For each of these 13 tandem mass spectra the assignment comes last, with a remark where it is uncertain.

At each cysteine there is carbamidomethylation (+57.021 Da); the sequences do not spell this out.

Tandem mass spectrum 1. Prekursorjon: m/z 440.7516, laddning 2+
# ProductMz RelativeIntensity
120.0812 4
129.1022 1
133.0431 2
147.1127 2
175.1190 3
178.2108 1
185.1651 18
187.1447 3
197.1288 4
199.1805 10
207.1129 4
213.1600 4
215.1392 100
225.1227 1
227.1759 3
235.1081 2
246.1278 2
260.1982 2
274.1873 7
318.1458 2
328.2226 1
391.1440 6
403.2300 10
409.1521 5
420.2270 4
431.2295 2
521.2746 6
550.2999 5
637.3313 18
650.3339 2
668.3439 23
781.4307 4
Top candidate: VIFTCIK (0.95)
Ions assigned:
* 120.08 = imm F
* 129.10 = y1-H2O
* 133.04 = imm C(cam)
* 147.11 = y1
* 185.17 = a2
* 213.16 = b2
* 260.20 = y2
* 391.14 = int FTC-H2O
* 409.15 = int FTC
* 420.23 = y3
* 521.27 = y4
* 650.33 = y5-H2O
* 668.34 = y5
* 781.43 = y6

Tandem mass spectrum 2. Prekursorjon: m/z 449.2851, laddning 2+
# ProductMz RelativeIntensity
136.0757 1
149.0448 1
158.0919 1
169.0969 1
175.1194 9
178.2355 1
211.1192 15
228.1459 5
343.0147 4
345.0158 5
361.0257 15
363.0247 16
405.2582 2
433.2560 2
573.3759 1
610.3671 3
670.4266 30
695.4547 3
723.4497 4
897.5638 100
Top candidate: ARPALTLR (0.85)
Ions assigned:
* 158.09 = y1-NH3
* 175.12 = y1
* 211.12 = b2-NH3
* 228.15 = b2
* 405.26 = y7-NH3^2
* 573.38 = y5
* 610.37 = b6
* 670.43 = y6
* 695.45 = a7
* 723.45 = b7
* 897.56 = precursor

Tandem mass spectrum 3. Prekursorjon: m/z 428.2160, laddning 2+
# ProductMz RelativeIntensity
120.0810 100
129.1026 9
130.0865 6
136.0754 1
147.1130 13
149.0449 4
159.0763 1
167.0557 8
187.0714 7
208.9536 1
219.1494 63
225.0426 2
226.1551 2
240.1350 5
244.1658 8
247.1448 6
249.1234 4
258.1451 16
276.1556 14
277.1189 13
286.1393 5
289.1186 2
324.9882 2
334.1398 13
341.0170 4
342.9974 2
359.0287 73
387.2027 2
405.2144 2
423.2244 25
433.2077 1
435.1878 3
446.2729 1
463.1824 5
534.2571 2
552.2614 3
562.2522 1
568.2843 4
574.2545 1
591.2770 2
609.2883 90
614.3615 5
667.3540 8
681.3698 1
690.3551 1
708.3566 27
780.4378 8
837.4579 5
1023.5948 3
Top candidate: FVGEFEK (0.98)
Ions assigned:
* 120.08 = imm F
* 129.10 = y1-H2O
* 130.09 = y1-NH3
* 147.11 = y1
* 159.08 = int GE-CO
* 187.07 = int GE
* 219.15 = a2
* 247.14 = b2
* 249.12 = int EF-CO
* 258.15 = y2-H2O
* 276.16 = y2
* 277.12 = int EF
* 286.14 = int VGE
* 334.14 = int GEF
* 405.21 = y3-H2O
* 423.22 = y3
* 433.21 = b4
* 463.18 = int GEFE
* 534.26 = y4-H2O
* 552.26 = y4
* 591.28 = y5-H2O
* 609.29 = y5
* 708.36 = y6

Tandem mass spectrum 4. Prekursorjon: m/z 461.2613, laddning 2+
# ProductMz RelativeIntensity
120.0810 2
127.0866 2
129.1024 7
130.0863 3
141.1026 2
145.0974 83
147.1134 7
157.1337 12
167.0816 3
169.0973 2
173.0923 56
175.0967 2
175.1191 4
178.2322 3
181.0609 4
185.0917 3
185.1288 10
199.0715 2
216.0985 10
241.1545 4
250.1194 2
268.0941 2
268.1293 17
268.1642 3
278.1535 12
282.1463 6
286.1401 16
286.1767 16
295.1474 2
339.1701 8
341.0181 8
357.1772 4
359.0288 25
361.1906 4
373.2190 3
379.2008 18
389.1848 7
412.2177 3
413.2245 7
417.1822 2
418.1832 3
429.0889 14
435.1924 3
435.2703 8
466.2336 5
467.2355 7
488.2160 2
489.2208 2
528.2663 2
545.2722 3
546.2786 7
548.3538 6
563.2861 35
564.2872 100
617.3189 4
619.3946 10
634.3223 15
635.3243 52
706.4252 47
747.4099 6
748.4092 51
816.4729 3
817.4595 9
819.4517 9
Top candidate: SQSAIFLR (0.80)
Ions assigned:
* 120.08 = imm F
* 175.12 = y1
* 199.07 = b2-NH3
* 216.10 = b2
* 435.27 = y3
* 548.35 = y4
* 619.39 = y5
* 634.32 = b6
* 706.43 = y6
* 747.41 = b7
* 816.47 = y7-H2O
* 817.46 = y7-NH3

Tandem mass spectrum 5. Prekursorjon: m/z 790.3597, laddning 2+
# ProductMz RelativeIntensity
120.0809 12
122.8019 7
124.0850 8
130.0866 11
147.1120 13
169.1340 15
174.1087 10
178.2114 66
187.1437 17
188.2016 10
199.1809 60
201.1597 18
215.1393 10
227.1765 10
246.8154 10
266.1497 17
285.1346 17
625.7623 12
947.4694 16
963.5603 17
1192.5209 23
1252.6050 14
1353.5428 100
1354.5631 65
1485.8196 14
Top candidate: no confident match

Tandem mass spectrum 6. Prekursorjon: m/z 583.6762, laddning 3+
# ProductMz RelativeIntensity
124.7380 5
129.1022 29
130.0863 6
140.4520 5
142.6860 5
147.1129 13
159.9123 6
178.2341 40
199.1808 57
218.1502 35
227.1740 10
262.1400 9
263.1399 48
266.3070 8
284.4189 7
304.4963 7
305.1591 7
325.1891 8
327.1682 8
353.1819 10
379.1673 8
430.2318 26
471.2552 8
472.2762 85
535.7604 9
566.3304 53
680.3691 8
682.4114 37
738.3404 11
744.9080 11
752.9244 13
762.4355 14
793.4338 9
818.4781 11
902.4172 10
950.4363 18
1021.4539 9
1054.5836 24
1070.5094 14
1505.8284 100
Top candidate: not identified

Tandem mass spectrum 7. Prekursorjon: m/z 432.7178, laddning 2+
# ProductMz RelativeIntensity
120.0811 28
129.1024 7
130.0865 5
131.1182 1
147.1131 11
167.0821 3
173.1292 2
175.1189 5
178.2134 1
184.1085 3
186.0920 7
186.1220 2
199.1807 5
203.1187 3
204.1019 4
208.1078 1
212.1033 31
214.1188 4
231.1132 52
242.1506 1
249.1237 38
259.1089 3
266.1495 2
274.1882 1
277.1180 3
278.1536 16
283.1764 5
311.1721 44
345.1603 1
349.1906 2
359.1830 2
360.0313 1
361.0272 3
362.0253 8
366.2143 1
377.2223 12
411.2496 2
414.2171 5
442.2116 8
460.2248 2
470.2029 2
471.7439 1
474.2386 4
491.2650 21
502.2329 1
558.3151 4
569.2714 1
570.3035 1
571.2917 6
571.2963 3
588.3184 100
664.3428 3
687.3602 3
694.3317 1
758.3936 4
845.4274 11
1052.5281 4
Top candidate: EFPNVMK (0.95)
Ions assigned:
* 120.08 = imm F
* 129.10 = y1-H2O
* 130.09 = y1-NH3
* 147.11 = y1
* 184.11 = int PN-CO
* 186.12 = int NV-CO
* 212.10 = int PN
* 214.12 = int NV
* 249.12 = a2
* 259.11 = b2-H2O
* 277.12 = b2
* 278.15 = y2
* 311.17 = int PNV
* 345.16 = int NVM
* 377.22 = y3
* 442.21 = int PNVM
* 470.20 = b4-H2O
* 474.24 = y4-NH3
* 491.27 = y4
* 569.27 = b5-H2O
* 571.29 = y5-NH3
* 588.32 = y5

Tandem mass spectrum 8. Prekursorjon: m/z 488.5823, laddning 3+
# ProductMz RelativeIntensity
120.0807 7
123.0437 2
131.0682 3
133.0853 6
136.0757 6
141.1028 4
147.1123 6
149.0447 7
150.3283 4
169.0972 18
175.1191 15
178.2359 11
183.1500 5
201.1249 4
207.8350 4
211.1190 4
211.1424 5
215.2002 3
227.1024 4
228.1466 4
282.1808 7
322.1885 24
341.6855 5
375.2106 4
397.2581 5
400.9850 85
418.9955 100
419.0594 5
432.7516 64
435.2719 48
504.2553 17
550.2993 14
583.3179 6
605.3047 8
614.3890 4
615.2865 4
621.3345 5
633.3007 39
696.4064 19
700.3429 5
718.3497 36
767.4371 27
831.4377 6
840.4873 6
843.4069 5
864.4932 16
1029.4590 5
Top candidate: not identified

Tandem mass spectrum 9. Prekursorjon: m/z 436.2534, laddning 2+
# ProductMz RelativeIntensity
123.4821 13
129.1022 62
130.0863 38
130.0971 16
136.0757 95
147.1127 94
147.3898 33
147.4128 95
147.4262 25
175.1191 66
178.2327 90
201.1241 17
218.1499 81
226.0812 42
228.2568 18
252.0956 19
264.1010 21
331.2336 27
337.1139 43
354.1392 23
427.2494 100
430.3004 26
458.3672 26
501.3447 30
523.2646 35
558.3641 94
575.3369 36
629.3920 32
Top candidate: QNAGAVLAK (0.99)
Ions assigned:
* 129.10 = y1-H2O
* 130.09 = y1-NH3
* 147.11 = y1
* 201.12 = y2-NH3
* 218.15 = y2
* 226.08 = b2-NH3
* 331.23 = y3
* 354.14 = b4-NH3
* 427.25 = precursor-H2O^2
* 430.30 = y4
* 501.34 = y5
* 523.26 = b6-H2O
* 558.36 = y6
* 629.39 = y7

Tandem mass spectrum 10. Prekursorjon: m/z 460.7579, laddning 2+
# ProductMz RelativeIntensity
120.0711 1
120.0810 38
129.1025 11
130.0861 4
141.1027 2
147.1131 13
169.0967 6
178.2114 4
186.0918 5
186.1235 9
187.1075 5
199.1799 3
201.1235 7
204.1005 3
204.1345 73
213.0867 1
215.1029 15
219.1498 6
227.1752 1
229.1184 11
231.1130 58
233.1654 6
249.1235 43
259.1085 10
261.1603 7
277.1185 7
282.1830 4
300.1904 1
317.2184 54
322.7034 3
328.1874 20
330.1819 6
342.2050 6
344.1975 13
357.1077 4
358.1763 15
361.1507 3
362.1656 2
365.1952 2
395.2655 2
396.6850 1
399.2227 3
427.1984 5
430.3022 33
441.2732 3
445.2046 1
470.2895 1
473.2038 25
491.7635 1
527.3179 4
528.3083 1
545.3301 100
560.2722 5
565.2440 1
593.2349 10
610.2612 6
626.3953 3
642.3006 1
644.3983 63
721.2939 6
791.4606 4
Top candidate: EFVDLLGK (0.99)
Ions assigned:
* 120.08 = imm F
* 129.10 = y1-H2O
* 130.09 = y1-NH3
* 147.11 = y1
* 186.12 = y2-H2O
* 187.11 = y2-NH3
* 199.18 = int LL-CO
* 201.12 = int DL-CO
* 204.13 = y2
* 215.10 = int VD
* 227.18 = int LL
* 229.12 = int DL
* 249.12 = a2
* 259.11 = b2-H2O
* 277.12 = b2
* 300.19 = y3-NH3
* 317.22 = y3
* 322.70 = y6^2
* 328.19 = int VDL
* 342.21 = int DLL
* 358.18 = b3-H2O
* 399.22 = int DLLG
* 430.30 = y4
* 441.27 = int VDLL
* 473.20 = b4-H2O
* 527.32 = y5-H2O
* 528.31 = y5-NH3
* 545.33 = y5
* 644.40 = y6
* 791.46 = y7

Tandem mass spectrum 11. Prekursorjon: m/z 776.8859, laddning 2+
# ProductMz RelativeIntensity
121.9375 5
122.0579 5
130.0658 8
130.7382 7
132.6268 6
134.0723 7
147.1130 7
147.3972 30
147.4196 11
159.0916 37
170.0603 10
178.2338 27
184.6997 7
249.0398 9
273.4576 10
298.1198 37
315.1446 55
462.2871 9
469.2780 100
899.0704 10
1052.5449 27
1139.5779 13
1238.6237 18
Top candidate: WQVSPEDLEPPQK (0.90)
Ions assigned:
* 147.11 = y1
* 159.09 = imm W
* 298.12 = b2-NH3
* 315.14 = b2
* 469.28 = y4
* 1052.54 = y9
* 1139.58 = y10
* 1238.62 = y11

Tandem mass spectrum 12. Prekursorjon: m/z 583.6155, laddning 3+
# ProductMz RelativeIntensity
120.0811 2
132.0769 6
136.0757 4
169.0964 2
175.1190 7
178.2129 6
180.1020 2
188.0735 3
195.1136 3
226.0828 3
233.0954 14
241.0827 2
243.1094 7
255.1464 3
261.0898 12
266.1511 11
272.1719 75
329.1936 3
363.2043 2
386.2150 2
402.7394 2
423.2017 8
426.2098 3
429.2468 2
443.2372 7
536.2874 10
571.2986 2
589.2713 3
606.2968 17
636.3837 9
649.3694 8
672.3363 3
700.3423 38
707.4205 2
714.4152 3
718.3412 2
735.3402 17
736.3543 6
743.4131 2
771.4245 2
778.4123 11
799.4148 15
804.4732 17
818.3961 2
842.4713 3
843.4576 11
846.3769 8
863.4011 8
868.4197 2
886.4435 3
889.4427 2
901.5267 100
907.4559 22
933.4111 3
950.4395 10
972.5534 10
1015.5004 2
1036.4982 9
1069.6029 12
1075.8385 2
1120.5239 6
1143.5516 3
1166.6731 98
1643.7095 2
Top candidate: no peptide assigned

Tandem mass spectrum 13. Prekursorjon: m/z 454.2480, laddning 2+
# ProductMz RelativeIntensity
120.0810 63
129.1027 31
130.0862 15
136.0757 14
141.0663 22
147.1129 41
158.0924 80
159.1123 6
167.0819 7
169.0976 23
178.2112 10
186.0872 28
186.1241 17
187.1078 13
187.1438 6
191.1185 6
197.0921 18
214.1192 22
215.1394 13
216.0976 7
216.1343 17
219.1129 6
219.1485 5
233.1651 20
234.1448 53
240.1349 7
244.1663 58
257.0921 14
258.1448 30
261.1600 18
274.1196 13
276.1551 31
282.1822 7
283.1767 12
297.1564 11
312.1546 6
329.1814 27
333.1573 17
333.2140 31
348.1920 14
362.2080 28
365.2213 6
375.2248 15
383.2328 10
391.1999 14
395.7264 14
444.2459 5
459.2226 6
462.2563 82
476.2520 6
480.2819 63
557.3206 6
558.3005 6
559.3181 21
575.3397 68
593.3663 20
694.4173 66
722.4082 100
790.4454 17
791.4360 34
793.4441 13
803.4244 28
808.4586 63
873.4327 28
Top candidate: NAFISVEK (0.99)
Ions assigned:
* 120.08 = imm F
* 129.10 = y1-H2O
* 130.09 = y1-NH3
* 147.11 = y1
* 158.09 = a2
* 186.09 = b2
* 258.14 = y2-H2O
* 276.16 = y2
* 333.16 = b3
* 348.19 = int FIS
* 375.22 = y3
* 444.25 = y4-H2O
* 462.26 = y4
* 575.34 = y5
* 722.41 = y6
* 793.44 = y7

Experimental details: The study's record names Spodoptera frugiperda and Trichoplusia ni. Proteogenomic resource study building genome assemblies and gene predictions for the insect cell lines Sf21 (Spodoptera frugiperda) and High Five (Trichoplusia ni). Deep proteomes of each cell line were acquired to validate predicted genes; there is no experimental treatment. Proteins were cut into peptides with trypsin. These are deconvoluted peaks, so an ion of higher charge, the precursor included, can appear at its 1+ m/z.